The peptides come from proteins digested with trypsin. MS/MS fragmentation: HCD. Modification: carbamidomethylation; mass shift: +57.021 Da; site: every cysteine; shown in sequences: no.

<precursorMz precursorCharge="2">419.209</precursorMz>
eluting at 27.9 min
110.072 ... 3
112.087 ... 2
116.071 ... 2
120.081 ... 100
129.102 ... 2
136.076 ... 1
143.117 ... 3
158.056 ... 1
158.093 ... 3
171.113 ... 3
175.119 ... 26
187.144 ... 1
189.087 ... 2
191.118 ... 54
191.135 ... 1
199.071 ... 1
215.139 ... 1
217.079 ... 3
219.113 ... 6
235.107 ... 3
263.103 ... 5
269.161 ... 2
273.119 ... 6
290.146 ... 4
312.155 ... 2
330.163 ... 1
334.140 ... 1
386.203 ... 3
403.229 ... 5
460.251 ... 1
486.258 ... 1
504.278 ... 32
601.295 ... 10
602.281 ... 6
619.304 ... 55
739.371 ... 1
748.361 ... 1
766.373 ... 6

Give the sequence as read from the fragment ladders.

Since the precursor at m/z 419.209 has charge 2+, its neutral mass is 836.403 Da.

y ladder (C-terminus first), start = water + proton (19.018):
y1 175.119: +156.101 = R
y2 290.146: +115.027 = D
y3 403.229: +113.083 = L/I
y4 504.278: +101.049 = T
y5 619.304: +115.026 = D
y6 766.373: +147.069 = F
Delta mass, final y ion to intact peptide (MH+): 71.04 = A

b-ion ladder, read starting at the N-terminus, from a single proton (1.007):
b2 219.113: +218.106 = a gap that fits A + F (order open)
b3 334.140: +115.027 = D

Record: peptide AFDTLDR, matched; mass 836.403 Da, calculated. The mass differences alone cannot distinguish L from I.

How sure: 99%
Peak annotations: 112.087 (imm(R-NH3)) | 120.081 (imm(F)) | 158.093 (y1-NH3) | 175.119 (y1) | 187.144 (int(TL-CO)) | 191.118 (a2) | 215.139 (int(TL)) | 219.113 (b2) | 235.107 (int(FD-CO)) | 263.103 (int(FD)) | 273.119 (y2-NH3) | 290.146 (y2) | 312.155 (int(DTL-H2O)) | 330.163 (int(DTL)) | 334.140 (b3) | 386.203 (y3-NH3) | 403.229 (y3) | 504.278 (y4) | 601.295 (y5-H2O) | 602.281 (y5-NH3) | 619.304 (y5) | 748.361 (y6-H2O) | 766.373 (y6)